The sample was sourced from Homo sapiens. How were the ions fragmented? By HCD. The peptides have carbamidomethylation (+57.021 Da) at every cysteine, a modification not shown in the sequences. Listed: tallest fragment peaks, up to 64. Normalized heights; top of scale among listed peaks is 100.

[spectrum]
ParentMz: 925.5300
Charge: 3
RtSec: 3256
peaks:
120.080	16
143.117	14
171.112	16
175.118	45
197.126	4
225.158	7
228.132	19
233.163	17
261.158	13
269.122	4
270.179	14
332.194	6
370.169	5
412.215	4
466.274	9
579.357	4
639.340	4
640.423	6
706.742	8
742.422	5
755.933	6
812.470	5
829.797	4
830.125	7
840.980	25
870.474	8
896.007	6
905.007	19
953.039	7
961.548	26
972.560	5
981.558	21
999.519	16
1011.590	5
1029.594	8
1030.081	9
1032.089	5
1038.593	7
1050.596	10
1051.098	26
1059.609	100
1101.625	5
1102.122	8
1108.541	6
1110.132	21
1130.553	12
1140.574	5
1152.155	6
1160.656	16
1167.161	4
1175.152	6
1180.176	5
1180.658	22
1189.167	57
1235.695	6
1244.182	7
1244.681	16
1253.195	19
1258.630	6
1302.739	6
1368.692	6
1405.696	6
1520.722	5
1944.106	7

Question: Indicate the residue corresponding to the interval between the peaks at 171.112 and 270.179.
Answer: The gap comes to 99.067. The residue that fits is valine (V), residue mass 99.068.

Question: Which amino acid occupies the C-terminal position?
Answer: Residue: arginine (R).

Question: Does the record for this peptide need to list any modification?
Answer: Negative.

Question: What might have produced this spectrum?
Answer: GLVQGTTPVLQGLNGAVFRPEVPLRR
Confidence: 0.99

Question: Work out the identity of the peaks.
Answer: y19^2 at 1059.609; y22^2 at 1189.167; y1 at 175.118; y19-NH3^2 at 1051.098; y17^2 at 961.548; y15^2 at 840.980; y22-NH3^2 at 1180.658; y20^2 at 1110.132; y23^2 at 1253.195; y16^2 at 905.007; int VQ at 228.132; imm(F) at 120.080; y23-NH3^2 at 1244.681; b2 at 171.112; y21^2 at 1160.656; a2 at 143.117; b3 at 270.179; y19-H2O^2 at 1050.596; y20-NH3^2+i at 1102.122; y17-NH3^2 at 953.039; y23-H2O^2 at 1244.182; y13^2 at 755.933; y16-H2O^2 at 896.007; y24^2 at 1302.739; y5 at 640.423; y20-NH3^2 at 1101.625; y14^2 at 812.470; int PV at 197.126; b7-H2O at 639.340